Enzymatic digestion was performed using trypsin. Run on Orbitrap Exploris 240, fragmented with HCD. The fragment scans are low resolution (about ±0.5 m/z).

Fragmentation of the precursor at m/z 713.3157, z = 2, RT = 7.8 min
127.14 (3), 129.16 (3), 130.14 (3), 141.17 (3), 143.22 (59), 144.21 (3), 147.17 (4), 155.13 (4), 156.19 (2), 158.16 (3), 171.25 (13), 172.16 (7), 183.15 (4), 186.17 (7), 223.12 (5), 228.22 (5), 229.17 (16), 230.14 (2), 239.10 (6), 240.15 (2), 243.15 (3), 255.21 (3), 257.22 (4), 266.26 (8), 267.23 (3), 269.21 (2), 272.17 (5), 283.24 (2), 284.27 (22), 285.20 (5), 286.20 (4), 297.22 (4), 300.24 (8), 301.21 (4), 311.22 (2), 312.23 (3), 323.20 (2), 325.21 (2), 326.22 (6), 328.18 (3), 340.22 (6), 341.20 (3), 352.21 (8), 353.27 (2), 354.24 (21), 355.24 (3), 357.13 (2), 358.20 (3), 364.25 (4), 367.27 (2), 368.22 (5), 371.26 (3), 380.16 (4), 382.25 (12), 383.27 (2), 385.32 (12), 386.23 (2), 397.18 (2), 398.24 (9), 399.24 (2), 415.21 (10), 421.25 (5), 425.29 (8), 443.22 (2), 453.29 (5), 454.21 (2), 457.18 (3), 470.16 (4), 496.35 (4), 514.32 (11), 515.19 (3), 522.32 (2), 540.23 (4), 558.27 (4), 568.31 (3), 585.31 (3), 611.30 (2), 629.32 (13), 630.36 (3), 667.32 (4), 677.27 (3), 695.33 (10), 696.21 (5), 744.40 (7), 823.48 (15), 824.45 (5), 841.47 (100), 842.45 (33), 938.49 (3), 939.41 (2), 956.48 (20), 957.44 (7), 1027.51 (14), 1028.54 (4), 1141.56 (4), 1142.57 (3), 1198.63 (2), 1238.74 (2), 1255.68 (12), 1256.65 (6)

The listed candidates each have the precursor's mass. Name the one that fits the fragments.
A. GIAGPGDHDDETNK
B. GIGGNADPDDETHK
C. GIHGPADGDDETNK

B, GIGGNADPDDETHK. Matches among the b and y ions: 6 for A, 19 for B and 4 for C.

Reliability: 0.99
Fragment annotation: y1-H2O at 129.16, a2 at 143.22, y1 at 147.17, b2 at 171.25, b3 at 228.22, a4 at 257.22, y2-H2O at 266.26, y2 at 284.27, y3-H2O at 367.27, a5 at 371.26, b5-NH3 at 382.25, b5-NH3 iso1 at 383.27, y3 at 385.32, y3 iso1 at 386.23, b6-NH3 at 453.29, b6-NH3 iso1 at 454.21, y4-H2O at 496.35, y4 at 514.32, y4 iso1 at 515.19, b7-NH3 at 568.31, b7 at 585.31, y5 at 629.32, y5 iso1 at 630.36, y6 at 744.40, y7-H2O at 823.48, y7 at 841.47, y7 iso1 at 842.45, y8-H2O at 938.49, y8 at 956.48, y8 iso1 at 957.44, y9 at 1027.51, y9 iso1 at 1028.54, y10 at 1141.56, b12 at 1142.57, y11 at 1198.63, y12 at 1255.68, y12 iso1 at 1256.65